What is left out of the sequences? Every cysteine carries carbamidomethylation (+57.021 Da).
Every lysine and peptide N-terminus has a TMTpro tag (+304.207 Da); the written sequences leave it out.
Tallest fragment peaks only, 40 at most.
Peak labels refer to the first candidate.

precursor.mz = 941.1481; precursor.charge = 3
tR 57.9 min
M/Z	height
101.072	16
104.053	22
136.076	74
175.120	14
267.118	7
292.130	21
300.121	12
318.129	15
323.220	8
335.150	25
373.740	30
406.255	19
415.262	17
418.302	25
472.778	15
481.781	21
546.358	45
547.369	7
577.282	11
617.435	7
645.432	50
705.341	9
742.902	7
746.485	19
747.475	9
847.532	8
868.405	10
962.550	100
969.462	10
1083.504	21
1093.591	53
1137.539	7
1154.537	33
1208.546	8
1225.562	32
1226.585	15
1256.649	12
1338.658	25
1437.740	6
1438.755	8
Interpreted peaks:
Q immonium: 101.072
M immonium: 104.053
Y immonium: 136.076
y1: 175.120
int(YQ): 292.130
y2-NH3: 318.129
y2: 335.150
b1: 418.302
b2: 546.358
y4: 577.282
a3: 617.435
b3: 645.432
y5: 705.341
b4: 746.485
b5: 847.532
y6: 868.405
b6: 962.550
y7: 969.462
y8: 1083.504
b7: 1093.591
y9: 1154.537
y10-NH3: 1208.546
y10: 1225.562
b8: 1256.649
y11: 1338.658
y12: 1437.740
y12 iso1: 1438.755
Leading candidate: IQVTTDMYQVLAANTYQLECR
Probability: 99%
Could also be: none in contention
Calculated mass: 2820.4111 Da | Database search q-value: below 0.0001 | Protein's organism: Mus musculus

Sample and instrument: Taxon: Mus musculus. Sample details: material: medial prefrontal cortex. Peptides were produced with trypsin as the protease. MS/MS acquired on Orbitrap Fusion Lumos.